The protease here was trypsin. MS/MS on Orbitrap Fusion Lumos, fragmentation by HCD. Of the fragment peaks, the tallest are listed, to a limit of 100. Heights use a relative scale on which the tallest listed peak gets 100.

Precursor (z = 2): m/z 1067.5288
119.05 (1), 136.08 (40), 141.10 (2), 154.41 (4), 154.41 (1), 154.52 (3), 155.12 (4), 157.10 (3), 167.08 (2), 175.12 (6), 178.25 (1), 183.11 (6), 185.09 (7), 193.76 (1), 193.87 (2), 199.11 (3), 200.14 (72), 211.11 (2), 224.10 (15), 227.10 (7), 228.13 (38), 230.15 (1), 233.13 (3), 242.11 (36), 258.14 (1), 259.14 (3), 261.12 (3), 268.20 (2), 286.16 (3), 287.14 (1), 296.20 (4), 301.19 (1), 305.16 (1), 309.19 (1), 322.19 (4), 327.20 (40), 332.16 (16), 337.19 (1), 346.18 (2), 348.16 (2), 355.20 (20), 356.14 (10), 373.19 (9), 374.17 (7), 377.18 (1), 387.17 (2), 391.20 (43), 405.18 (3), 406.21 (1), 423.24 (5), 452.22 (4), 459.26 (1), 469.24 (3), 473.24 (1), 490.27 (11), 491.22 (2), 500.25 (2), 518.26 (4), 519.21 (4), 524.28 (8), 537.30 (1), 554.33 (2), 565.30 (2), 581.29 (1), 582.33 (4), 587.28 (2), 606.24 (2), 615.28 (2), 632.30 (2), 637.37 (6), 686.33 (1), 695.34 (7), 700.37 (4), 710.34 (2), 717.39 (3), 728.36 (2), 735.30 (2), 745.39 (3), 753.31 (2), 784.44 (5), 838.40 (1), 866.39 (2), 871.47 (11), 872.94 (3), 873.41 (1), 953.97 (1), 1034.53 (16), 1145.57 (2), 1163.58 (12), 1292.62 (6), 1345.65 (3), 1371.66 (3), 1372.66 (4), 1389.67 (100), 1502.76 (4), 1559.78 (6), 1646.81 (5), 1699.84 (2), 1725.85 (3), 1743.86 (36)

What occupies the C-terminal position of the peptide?
R, that is, arginine.

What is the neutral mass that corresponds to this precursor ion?
The expression (m/z − 1.00728) × 2 evaluates to 2133.043 Da.

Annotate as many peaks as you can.
- 136.08: Imm-Y
- 157.10: int PS-CO
- 167.08: int PS-H2O
- 175.12: y1
- 185.09: int PS
- 199.11: int PE-CO
- 200.14: a2
- 211.11: b2-NH3
- 224.10: int PSG-H2O
- 227.10: int PE
- 228.13: b2
- 233.13: int YP-CO
- 242.11: int PSG
- 258.14: int SGL
- 261.12: int YP
- 305.16: y2-NH3
- 322.19: y2
- 348.16: int YPS
- 355.20: int PSGL
- 356.14: int PEE
- 373.19: b3-H2O
- 374.17: b3-NH3
- 391.20: b3
- 405.18: int YPSG
- 406.21: y3-NH3
- 423.24: y3
- 519.21: int PEEY
- 524.28: y4
- 581.29: int PSGLPE
- 606.24: int PEEYS
- 615.28: b6-NH3
- 632.30: b6
- 637.37: y5
- 686.33: y11-H2O(2+)
- 695.34: y11(2+)
- 717.39: a7
- 728.36: b7-NH3
- 745.39: b7
- 753.31: int PEEYSF
- 784.44: y6
- 871.47: y7
- 953.97: y16(2+)
- 1034.53: y8
- 1145.57: y9-H2O
- 1163.58: y9
- 1292.62: y10
- 1371.66: y11-H2O
- 1372.66: y11-H2O M+1
- 1389.67: y11
- 1502.76: y12
- 1559.78: y13
- 1646.81: y14
- 1725.85: y15-H2O
- 1743.86: y15

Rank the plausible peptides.
NLYPSGLPEEYSFLTTFR, high, 99%

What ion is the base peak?
Identity of m/z 1389.67: y11 - the last 11 residues (PEEYSFLTTFR), charge 1+.

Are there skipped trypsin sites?
No site was missed.